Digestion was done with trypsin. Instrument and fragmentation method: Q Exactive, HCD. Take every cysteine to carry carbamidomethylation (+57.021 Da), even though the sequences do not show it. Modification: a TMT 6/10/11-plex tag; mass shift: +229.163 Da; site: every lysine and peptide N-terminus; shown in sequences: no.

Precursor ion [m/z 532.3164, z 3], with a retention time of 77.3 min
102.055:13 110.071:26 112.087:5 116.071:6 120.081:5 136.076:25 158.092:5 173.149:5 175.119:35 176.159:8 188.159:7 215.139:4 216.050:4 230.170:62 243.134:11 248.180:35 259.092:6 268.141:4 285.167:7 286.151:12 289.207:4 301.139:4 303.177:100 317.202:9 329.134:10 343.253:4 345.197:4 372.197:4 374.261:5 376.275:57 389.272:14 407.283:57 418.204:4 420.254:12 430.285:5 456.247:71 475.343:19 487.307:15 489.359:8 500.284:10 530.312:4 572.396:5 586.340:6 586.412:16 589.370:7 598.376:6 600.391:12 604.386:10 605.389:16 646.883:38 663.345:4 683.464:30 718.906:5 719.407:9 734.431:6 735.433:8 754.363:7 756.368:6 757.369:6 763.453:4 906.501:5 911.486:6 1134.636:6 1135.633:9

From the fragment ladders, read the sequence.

With a charge of 3+, the precursor at m/z 532.3164 amounts to 1593.927 Da as a neutral molecule.

y ions in order from the C-terminus, measured from water plus a proton (19.018):
y1 175.119: +156.101 = R
y2 303.177: +128.058 = Q
y3 418.204: +115.027 = tentatively D
Remainder from the last y ion to MH+: 1176.73 = a gap, left open

b ions: N-terminus first, starting mass one proton (1.007):
b1 317.202: +316.195 = S with the terminal +229.16
b2 430.285: +113.083 = L/I
b3 487.307: +57.022 = G
b4 600.391: +113.084 = L/I
b5 763.453: +163.062 = Y

Given the precursor mass, the b ion at 763.453 and the y ion at 418.204 break bonds that are 414.28 apart: a gap that fits G + K(+229.16) (order open)

The steps fix SLGLY<gap 414.28><gap 115.027>QR, where a mass stands for residues that they leave open. L stands for leucine or isoleucine, which have the same mass.

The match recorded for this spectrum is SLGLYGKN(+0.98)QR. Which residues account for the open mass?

414.28 = GK(+229.16) (calculated 414.279)
115.027 = N(+0.98) (calculated 115.027)
The whole peptide comes to 1593.924 Da, against 1593.927 measured.

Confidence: 99%
Assigned peaks:
303.18: y2
230.17: intact tag
646.88: b8^2+
175.12: y1
136.08: Imm-Y
487.31: b3
600.39: b4
286.15: y2-NH3
317.20: b1
589.37: b7^2+
285.17: y2-H2O
158.09: y1-NH3
112.09: Imm-R-NH3
572.40: a4
430.29: b2
530.31: int(GKN(+0.98))
289.21: a1
418.20: y3
763.45: b5